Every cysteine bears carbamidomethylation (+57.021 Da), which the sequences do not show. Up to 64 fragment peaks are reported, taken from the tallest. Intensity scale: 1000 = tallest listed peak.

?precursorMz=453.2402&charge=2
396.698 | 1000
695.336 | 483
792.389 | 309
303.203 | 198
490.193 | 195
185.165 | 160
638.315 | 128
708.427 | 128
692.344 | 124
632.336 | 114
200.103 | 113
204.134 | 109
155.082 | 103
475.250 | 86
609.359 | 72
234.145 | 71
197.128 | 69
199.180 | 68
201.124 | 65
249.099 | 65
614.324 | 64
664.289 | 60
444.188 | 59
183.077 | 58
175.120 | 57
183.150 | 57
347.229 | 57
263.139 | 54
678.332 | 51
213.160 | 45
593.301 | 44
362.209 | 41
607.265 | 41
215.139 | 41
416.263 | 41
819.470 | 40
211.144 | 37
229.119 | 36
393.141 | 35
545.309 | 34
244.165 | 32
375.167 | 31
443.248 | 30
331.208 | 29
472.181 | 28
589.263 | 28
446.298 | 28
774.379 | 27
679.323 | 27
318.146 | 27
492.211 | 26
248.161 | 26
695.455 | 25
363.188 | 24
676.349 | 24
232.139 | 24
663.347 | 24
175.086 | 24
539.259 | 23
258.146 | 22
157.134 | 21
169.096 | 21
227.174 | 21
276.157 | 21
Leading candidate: IPGYGDVGK
Certainty: very strong
Other candidates: none in contention
Modified residues: none
Formula: C41H64N10O13
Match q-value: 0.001
Source protein: Aldehyde dehydrogenase (aldH1, O66573)
Species: Aquifex aeolicus
Specificity: one end was not made by the enzyme
Identified fragments:
396.698 | 1000 "y8 2+"
695.336 | 483 "y7"
792.389 | 309 "y8"
303.203 | 198 "y3"
490.193 | 195 "internal-PGYGD"
185.165 | 160 "unknown"
638.315 | 128 "y6"
708.427 | 128 "unknown"
692.344 | 124 "unknown"
632.336 | 114 "unknown"
200.103 | 113 "unknown"
204.134 | 109 "y2"
155.082 | 103 "internal-PG"
475.250 | 86 "y5"
609.359 | 72 "unknown"
234.145 | 71 "unknown"
197.128 | 69 "unknown"
199.180 | 68 "unknown"
201.124 | 65 "unknown"
249.099 | 65 "unknown"
614.324 | 64 "unknown"
664.289 | 60 "unknown"
444.188 | 59 "unknown"
183.077 | 58 "unknown"
175.120 | 57 "unknown"
183.150 | 57 "a2"
347.229 | 57 "unknown"
263.139 | 54 "unknown"
678.332 | 51 "unknown"
213.160 | 45 "unknown"
593.301 | 44 "unknown"
362.209 | 41 "unknown"
607.265 | 41 "unknown"
215.139 | 41 "unknown"
416.263 | 41 "unknown"
819.470 | 40 "unknown"
211.144 | 37 "b2"
229.119 | 36 "unknown"
393.141 | 35 "internal-GYGD"
545.309 | 34 "unknown"
244.165 | 32 "unknown"
375.167 | 31 "internal-PGYG"
443.248 | 30 "unknown"
331.208 | 29 "unknown"
472.181 | 28 "unknown"
589.263 | 28 "internal-PGYGDV"
446.298 | 28 "unknown"
774.379 | 27 "y8-H2O"
679.323 | 27 "unknown"
318.146 | 27 "internal-PGY"
492.211 | 26 "unknown"
248.161 | 26 "unknown"
695.455 | 25 "unknown"
363.188 | 24 "unknown"
676.349 | 24 "unknown"
232.139 | 24 "unknown"
663.347 | 24 "unknown"
175.086 | 24 "unknown"
539.259 | 23 "unknown"
258.146 | 22 "unknown"
157.134 | 21 "unknown"
169.096 | 21 "unknown"
227.174 | 21 "unknown"
276.157 | 21 "unknown"

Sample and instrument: Species: Aquifex aeolicus. Experimental condition: strain: VF5; material: cells; medium: SME mineral medium with thiosulfate under H2/CO2; time: late exponential phase; extract: total protein extract (5% SDS), S-Trap digestion. The protease here was trypsin. Acquired on Q Exactive with HCD.